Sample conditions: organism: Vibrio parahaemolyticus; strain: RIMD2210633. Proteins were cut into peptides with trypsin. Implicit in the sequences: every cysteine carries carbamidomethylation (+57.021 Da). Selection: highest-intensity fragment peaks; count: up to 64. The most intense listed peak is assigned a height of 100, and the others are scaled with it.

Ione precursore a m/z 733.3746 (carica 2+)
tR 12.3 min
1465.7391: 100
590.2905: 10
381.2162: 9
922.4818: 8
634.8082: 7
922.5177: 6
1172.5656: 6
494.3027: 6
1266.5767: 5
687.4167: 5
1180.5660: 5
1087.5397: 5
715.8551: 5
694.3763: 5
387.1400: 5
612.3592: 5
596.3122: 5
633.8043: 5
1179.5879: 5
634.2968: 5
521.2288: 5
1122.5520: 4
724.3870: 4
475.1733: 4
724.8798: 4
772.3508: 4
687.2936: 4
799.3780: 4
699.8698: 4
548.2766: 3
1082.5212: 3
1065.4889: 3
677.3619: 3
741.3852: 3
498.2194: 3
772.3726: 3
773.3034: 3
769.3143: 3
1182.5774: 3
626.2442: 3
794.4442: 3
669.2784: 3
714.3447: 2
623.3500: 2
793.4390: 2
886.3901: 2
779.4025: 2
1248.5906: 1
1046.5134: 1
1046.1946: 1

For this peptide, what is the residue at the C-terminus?
Lysine, written K.

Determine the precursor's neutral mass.
In daltons, 1464.735, from (m/z − 1.00728) × 2.

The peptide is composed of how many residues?
It contains 13 residues.

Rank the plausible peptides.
{"AKSPCEVAEISFK": "confident, 99%"}

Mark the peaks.
  381.2162 y(3)+
  494.3027 y(4)+
  623.3500 y(5)+
  694.3763 y(6)+
  793.4390 y(7)+
  922.4818 y(8)+
  1082.5212 y(9)+
  1179.5879 y(10)+
  590.2905 y(10)++
  633.8043 y(11)++
  772.3726 b(7)+
  1172.5656 b(11)+
  677.3619 y(6)-NH3+
  1065.4889 y(9)-NH3+
  1248.5906 y(11)-H2O+
  1465.7391 precursor+

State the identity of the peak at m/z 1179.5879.
The annotation at m/z 1179.5879 is y(10)+, which stands for the last 10 residues (PCEVAEISFK), charge 1+.

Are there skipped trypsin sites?
1 in total, after K2.

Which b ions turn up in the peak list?
b7 and b11.